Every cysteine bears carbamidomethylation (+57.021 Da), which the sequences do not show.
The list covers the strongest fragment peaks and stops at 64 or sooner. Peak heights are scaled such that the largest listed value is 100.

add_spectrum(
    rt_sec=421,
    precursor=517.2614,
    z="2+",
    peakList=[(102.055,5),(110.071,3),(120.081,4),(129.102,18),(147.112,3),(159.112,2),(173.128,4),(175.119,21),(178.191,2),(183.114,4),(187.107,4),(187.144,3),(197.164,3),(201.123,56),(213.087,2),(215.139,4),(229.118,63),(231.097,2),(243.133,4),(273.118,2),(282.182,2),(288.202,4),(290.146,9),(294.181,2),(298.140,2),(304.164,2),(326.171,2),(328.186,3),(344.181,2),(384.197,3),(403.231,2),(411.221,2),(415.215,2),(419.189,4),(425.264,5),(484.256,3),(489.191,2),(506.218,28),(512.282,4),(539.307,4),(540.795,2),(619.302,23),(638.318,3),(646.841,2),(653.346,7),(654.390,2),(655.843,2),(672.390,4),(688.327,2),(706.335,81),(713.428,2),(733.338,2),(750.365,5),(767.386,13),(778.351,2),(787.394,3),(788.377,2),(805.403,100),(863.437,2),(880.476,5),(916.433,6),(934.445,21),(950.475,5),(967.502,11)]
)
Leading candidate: VEVSLSEDR
How sure: 0.99
Formula: C42H72N12O18; Explained intensity: 73%; Backbone bonds with an ion: 8 of 8; Precursor neutral mass: 1032.508 Da; Residues whose order the peaks leave open: none
Assignments: imm. E (102.055), int VS-28 (159.112), y1 (175.119), int VS (187.107), a2 (201.123), b2 (229.118), y2-17 (273.118), y2 (290.146), b3 (328.186), b4 (415.215), y3 (419.189), y4-17 (489.191), y4 (506.218), y5 (619.302), y6-18 (688.327), y6 (706.335), y7-18 (787.394), y7-17 (788.377), y7 (805.403), y8-18 (916.433), y8 (934.445)

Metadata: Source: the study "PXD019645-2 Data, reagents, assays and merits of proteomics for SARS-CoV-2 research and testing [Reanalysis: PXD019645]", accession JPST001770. Digest: trypsin. Spectra were acquired on Orbitrap Fusion Lumos.